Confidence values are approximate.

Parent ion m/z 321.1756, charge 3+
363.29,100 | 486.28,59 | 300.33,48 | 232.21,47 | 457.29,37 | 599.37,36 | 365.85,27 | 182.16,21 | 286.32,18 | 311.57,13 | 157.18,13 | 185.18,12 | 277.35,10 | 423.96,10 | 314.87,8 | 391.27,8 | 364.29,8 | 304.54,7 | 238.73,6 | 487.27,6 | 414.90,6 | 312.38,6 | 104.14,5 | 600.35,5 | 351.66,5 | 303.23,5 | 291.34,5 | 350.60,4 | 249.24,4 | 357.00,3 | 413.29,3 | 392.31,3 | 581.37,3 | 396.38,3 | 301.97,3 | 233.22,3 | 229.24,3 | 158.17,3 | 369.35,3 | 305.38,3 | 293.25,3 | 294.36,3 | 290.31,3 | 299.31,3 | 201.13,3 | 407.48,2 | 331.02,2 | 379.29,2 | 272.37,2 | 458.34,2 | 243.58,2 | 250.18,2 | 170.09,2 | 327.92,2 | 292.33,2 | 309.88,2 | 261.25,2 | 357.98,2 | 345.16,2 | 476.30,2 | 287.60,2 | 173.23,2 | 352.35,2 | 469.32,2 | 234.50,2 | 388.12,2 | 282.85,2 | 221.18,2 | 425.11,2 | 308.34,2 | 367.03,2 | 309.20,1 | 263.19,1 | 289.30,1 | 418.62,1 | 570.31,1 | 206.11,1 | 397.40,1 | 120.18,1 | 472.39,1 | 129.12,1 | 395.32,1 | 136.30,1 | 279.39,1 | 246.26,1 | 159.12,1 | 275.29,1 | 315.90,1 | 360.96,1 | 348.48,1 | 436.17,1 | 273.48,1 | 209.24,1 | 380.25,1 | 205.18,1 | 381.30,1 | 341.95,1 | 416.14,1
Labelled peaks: 232.21 is y2, 363.29 is y3, 182.16 is y3++, 486.28 is b4, 599.37 is b5, 300.33 is b5++, 365.85 is b6++, 157.18 is y1-H2O, 104.14 is imm M, 364.29 is y3 13C, 487.27 is b4 13C, 600.35 is b5 13C
Assignment: KLDELMGR
Assignment confidence: 95%
Modifications: none | Calculated monoisotopic mass: 960.5063 Da | Precursor mass error: -1.3 ppm | Matched intensity: 56% | Bonds covered: 3 of 7 | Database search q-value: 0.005 | Measured neutral mass: 960.505 Da | Order not fixed by the main ion series: K1-E4, G7-R8

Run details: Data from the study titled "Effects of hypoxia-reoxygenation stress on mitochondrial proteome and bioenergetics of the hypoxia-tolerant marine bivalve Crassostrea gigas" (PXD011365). Organism: Magallana gigas. Sample details: material: gill mitochondria; extract: phosphoprotein-enriched mitochondrial proteins. Peptides were produced with trypsin as the protease. Fragments were measured at unit resolution, so match them within 0.5 m/z.